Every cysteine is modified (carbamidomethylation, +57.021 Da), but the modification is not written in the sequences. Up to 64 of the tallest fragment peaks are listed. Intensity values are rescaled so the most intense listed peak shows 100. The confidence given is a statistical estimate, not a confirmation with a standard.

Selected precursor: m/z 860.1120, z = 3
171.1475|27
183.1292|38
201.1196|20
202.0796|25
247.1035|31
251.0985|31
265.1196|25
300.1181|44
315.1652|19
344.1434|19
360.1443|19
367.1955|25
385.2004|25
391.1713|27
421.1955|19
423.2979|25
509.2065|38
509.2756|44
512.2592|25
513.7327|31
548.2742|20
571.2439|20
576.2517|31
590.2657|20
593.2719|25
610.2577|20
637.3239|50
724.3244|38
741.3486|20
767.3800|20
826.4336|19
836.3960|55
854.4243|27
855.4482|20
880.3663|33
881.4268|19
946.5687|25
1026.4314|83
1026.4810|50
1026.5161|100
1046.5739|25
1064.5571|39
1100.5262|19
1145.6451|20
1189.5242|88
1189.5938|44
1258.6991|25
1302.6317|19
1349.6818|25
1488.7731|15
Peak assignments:
637.3239  y5
1026.4810  y8
509.2756  y4
1064.5571  b9
854.4243  b7
1258.6991  b11-H2O
741.3486  b6
826.4336  a7
1302.6317  y10
Candidates:
1. ITFDYTLPLVLLYPYEQAQYK [0.90]
Monoisotopic mass: 2577.3407 Da; Matched intensity: 19%; Bond coverage: 7 of 20; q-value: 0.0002; Neutral mass: 2577.314 Da; Order not shown by the fragments: I1-T6, P8-L9, V10-L11, L12-Y13, P14-E16, A18-K21

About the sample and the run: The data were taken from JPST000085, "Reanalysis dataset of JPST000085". Source organism: Homo sapiens. Conditions of this sample: strain: 585A1 induced pluripotent stem cell line; material: cells. The digesting enzyme was trypsin. Measured on TripleTOF 5600.